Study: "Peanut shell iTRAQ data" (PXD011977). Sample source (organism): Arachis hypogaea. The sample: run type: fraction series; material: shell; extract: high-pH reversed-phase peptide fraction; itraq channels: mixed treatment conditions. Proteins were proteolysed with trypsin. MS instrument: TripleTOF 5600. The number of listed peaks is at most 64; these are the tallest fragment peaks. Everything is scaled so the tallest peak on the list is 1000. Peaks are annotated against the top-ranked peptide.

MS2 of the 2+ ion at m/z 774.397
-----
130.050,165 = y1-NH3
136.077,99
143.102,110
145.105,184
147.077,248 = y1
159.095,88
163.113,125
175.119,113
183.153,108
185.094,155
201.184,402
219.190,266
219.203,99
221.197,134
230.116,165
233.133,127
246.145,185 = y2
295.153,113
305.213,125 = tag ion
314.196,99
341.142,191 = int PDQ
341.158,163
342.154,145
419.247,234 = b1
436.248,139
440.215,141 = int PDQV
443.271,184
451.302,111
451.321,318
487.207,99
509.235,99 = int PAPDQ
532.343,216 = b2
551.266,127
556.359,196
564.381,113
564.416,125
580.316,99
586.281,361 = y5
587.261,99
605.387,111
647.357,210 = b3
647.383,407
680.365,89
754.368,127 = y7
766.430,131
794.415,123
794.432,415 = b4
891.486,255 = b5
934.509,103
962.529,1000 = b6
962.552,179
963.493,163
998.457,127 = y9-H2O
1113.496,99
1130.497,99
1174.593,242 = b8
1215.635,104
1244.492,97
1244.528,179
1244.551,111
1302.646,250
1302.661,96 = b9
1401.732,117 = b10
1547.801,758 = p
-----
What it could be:
1) [iTRAQ8plex]-NLDFPAPDQVQ (prob. 99%)
Modifications: an iTRAQ 8-plex tag on the N-terminus
Share of listed intensity explained: 45%